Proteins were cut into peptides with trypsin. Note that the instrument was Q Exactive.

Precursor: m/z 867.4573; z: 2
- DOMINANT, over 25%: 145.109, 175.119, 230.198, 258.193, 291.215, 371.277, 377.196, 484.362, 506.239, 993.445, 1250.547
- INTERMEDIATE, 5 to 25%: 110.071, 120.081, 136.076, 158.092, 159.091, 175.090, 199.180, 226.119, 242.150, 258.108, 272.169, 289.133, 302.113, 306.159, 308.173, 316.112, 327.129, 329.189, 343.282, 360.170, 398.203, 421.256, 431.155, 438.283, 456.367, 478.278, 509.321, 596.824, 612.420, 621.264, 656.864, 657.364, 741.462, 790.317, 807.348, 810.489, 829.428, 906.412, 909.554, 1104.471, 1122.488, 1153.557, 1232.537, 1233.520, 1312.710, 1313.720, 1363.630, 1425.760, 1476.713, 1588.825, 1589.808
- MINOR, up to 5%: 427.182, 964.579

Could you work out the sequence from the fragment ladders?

Precursor: m/z 867.4573; charge: 2+; neutral mass: 1732.900 Da.

y series, C-terminal end first, starting from the mass of water plus a proton (19.018):
y1 175.119: +156.101 = R
y2 306.159: +131.040 = M
y3 377.196: +71.037 = A
y4 506.239: +129.043 = E
y5 621.264: +115.025 = D
y6 807.348: +186.084 = W
y7 906.412: +99.064 = V
y8 993.445: +87.033 = S
y9 1122.488: +129.043 = E
y10 1250.547: +128.059 = Q
y11 1363.630: +113.083 = L/I
y12 1476.713: +113.083 = L/I
From the last y ion to the whole peptide (MH+): 257.19 = L/I with the terminal +144.10

b fragments, read from the N-terminus, starting with one proton (1.007):
b1 258.193: +257.186 = L/I with the terminal +144.10
b2 371.277: +113.084 = L/I
b3 484.362: +113.085 = L/I
b4 612.420: +128.058 = Q
b5 741.462: +129.042 = E

The peptide matched here is (+144.10)-LLIQESVWDEAMR; its mass is calculated as 1732.894 Da. These steps cannot tell L from I.

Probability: 99%
Labelled peaks: y1 at 175.12, y2 at 306.16, y3 at 377.20, y4 at 506.24, y5 at 621.26, y6 at 807.35, y7 at 906.41, y8 at 993.45, y9 at 1122.49, y10 at 1250.55, y11 at 1363.63, y12 at 1476.71, b1 at 258.19, b2 at 371.28, b3 at 484.36, b4 at 612.42, b5 at 741.46, y1-NH3 at 158.09, y2-NH3 at 289.13, y3-NH3 at 360.17, y6-NH3 at 790.32, y9-H2O at 1104.47, y10-H2O at 1232.54, y10-NH3 at 1233.52, b6-H2O at 810.49, b7-H2O at 909.55, a1 at 230.20, a2 at 343.28, a3 at 456.37, int IQ at 242.15, int QE at 258.11, int WD at 302.11, int DEA at 316.11, int WDE at 431.16, imm(W) at 159.09, whole tag at 145.11